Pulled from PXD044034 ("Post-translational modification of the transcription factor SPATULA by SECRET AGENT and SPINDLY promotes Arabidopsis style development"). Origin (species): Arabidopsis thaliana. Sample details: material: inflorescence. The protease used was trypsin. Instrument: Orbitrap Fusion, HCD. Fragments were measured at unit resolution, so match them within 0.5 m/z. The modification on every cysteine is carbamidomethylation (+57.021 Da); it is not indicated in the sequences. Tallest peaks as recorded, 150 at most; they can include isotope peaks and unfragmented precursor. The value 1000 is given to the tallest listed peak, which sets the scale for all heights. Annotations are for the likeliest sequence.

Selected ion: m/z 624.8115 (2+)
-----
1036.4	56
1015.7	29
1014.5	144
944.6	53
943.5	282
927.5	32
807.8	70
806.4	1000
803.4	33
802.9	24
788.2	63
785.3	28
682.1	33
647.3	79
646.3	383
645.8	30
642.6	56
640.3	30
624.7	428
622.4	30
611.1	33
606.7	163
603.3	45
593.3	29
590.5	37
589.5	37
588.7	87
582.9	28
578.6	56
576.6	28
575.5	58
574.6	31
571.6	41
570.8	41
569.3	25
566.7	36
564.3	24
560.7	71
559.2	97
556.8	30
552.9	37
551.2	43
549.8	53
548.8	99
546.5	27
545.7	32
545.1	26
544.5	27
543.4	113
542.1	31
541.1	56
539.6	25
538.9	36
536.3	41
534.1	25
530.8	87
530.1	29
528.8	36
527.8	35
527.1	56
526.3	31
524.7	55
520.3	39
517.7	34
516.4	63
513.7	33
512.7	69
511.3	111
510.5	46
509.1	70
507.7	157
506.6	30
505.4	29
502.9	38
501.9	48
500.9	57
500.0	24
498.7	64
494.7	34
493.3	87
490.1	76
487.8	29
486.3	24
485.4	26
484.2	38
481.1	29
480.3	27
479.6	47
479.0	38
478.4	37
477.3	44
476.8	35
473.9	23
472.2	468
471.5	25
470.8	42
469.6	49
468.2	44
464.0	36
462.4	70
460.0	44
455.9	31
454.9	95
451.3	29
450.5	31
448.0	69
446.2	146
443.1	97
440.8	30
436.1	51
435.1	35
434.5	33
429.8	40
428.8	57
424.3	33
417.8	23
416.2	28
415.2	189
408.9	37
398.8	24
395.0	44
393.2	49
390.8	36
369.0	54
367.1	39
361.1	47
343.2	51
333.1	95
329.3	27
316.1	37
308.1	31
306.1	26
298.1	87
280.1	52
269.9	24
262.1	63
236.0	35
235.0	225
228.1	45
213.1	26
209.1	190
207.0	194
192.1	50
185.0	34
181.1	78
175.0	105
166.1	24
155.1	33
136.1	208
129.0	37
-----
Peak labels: y1 at 175.0, y2 at 262.1, y3 at 333.1, y4 at 446.2, y5 at 559.2, y6 at 646.3, y7 at 806.4, y8 at 943.5, y8++ at 472.2, y9 at 1014.5, y9++ at 507.7, y10++ at 543.4, b2 at 235.0, b3 at 306.1, b4 at 443.1, b7-H2O at 785.3, a2 at 207.0, a4 at 415.2, y6 isotope at 647.3, y8 isotope at 944.6
What it could be:
1) YAAHCSIIASR (99%)
Mods: only the fixed ones; Calculated monoisotopic mass: 1247.6081 Da; Precursor neutral mass: 1247.608 Da; Residues whose order the peaks leave open: none